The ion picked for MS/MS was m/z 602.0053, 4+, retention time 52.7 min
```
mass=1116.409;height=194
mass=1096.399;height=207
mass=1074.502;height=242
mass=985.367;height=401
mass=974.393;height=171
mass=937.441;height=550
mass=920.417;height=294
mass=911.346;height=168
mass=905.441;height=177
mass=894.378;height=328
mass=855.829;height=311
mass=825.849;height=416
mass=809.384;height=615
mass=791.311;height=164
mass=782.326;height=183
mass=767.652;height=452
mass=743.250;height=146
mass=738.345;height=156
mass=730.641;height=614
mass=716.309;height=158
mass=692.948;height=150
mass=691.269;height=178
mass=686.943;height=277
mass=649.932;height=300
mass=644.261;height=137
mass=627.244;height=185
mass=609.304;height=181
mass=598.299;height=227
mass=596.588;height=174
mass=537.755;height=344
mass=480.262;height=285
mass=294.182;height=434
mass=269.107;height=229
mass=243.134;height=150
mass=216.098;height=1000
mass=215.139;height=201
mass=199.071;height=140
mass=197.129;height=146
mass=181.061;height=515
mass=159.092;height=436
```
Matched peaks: 294.182 y2, 480.262 y3, 609.304 y4, 738.345 y5, 809.384 y6, 937.441 y7, 1074.502 y8, 537.755 y8 2+, 782.326 y12 2+, 825.849 y13 2+, 894.378 y14 2+, 596.588 y14 3+, 974.393 y15 2+, 649.932 y15 3+, 692.948 y16 3+, 730.641 y17 3+, 216.098 b2, 920.417 y7-NH3, 716.309 y11-NH3 2+, 199.071 b2-NH3, 215.139 internal LE-CO, 243.134 internal LE, 269.107 internal MH, 159.092 imm. W
Match: SQLEC(+57.02)HSDQN(+0.98)MHQAEEWFK, 75%; or SQLEC(+57.02)HSDQ(+0.98)NMHQAEEWFK, 20%
The doubt is over which residue is modified.
Protein: Neurofilament medium polypeptide (Nefm, P08553)
Precursor neutral mass: 2403.992 Da

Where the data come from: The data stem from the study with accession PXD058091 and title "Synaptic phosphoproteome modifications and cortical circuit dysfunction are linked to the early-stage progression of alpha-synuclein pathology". The sample was taken from Mus musculus. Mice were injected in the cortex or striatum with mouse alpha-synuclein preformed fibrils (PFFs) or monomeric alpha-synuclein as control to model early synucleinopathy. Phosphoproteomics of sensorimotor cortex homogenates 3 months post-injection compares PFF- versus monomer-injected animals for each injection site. Sample details: strain: C57; material: sensorimotor cortex homogenate; treatment: alpha-synuclein preformed fibrils; time: 3 months post-injection; extract: phosphopeptide enrichment (PolyMAC). The proteins were cleaved with trypsin. Instrument used: Orbitrap Fusion Lumos. Fragmentation used: HCD.